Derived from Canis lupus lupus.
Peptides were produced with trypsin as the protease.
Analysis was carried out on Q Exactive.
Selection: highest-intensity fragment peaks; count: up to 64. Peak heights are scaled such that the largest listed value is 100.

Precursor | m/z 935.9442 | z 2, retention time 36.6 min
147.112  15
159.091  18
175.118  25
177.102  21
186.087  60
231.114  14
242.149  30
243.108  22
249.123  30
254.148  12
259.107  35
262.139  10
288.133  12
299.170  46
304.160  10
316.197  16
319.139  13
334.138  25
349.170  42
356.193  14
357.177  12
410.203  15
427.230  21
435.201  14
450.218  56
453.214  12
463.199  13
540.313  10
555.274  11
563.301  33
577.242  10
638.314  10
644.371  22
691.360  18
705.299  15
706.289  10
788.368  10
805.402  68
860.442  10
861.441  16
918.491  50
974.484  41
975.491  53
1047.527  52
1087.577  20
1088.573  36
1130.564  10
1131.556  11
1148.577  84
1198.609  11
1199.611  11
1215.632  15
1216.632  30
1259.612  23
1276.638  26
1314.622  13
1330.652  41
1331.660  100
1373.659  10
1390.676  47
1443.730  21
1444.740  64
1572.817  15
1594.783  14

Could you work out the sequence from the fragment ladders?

The uncharged mass of the precursor at m/z 935.9442 (2+) is 1869.874 Da.

y series, C-terminal residue first, counted from water plus a proton (19.018):
y1 147.112: +128.094 = K
y2 262.139: +115.027 = D
y3 349.170: +87.031 = S
y4 450.218: +101.048 = T
y5 563.301: +113.083 = L/I
y6 691.360: +128.059 = Q
y7 805.402: +114.042 = N
y8 918.491: +113.089 = L/I
y9 1047.527: +129.036 = E
y10 1148.577: +101.050 = T
y11 1276.638: +128.061 = Q
y12 1390.676: +114.038 = N
Difference between MH+ and the last y ion: 480.21 = a gap, left open

Reading, N- to C-terminus: [gap 480.21]NQTELNQLTSDK (unresolved stretches are given as masses). Read L as L or I.

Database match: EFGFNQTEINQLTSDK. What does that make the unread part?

480.21: EFGF, 480.201 by calculation
The peptide's calculated mass is 1869.874 Da.

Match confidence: confident
Peak assignments: 147.112 y1; 262.139 y2; 349.170 y3; 450.218 y4; 563.301 y5; 691.360 y6; 805.402 y7; 918.491 y8; 1047.527 y9; 1148.577 y10; 1276.638 y11; 1390.676 y12; 334.138 b3; 788.368 y7-NH3; 1130.564 y10-H2O; 1131.556 y10-NH3; 1259.612 y11-NH3; 1373.659 y12-NH3; 259.107 b2-H2O; 463.199 b4-H2O; 577.242 b5-H2O; 705.299 b6-H2O; 249.123 a2; 242.149 int. QL; 243.108 int. NQ; 319.139 int. GFN; 356.193 int. INQ; 357.177 int. EIN
Likely co-fragmented peptide: ANLQIDQINTDLNLER/2 at m/z 935.49, with 175.118 y1; 186.087 b2; 299.170 b3; 304.160 y2; 427.230 b4; 540.313 b5; 644.371 y5; 860.442 y7; 974.484 y8; 1087.577 y9; 1215.632 y10; 1330.652 y11; 1443.730 y12